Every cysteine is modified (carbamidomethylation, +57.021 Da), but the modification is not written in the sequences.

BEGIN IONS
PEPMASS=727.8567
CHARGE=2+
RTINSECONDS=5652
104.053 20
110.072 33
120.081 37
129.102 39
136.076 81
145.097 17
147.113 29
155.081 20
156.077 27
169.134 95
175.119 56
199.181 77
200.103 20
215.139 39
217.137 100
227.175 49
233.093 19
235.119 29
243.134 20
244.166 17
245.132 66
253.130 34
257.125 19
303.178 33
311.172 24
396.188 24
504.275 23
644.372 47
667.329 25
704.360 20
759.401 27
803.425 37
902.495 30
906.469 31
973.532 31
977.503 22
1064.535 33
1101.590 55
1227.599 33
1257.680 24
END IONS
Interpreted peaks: 147.113 [y1 +K], 504.275 [y4 +DEL], 667.329 [y5 +Y], 245.132 [b2 +LM], 129.102 [y1-H2O], 217.137 [a2], 104.053 [Imm-M], 136.076 [Imm-Y]
ID: LMTAEEIYDELK (confidence 90%)
PTMs: none
Elemental formula: C64H103N13O23S
Monoisotopic mass: 1453.7010 Da
Precursor mass error: -1.5 ppm
Matched intensity: 26%
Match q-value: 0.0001
Order not shown by the fragments: L1-M2, T3-I7, D9-L11
Apparently also in the isolation window: ILYSAFDLVEQR/2 at m/z 727.39, with 175.119 [y1], 227.175 [b2], 303.178 [y2], 644.372 [y5], 759.401 [y6], 906.469 [y7], 977.503 [y8], 1064.535 [y9], 1227.599 [y10]

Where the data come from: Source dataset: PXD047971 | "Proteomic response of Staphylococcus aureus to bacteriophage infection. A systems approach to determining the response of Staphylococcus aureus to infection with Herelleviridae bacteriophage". The origin of the sample is Staphylococcus aureus. Experimental condition: strain: SA191REV (sequence type 239); material: cells; medium: LB. Proteolysis was carried out with trypsin. Instrument: Q Exactive HF.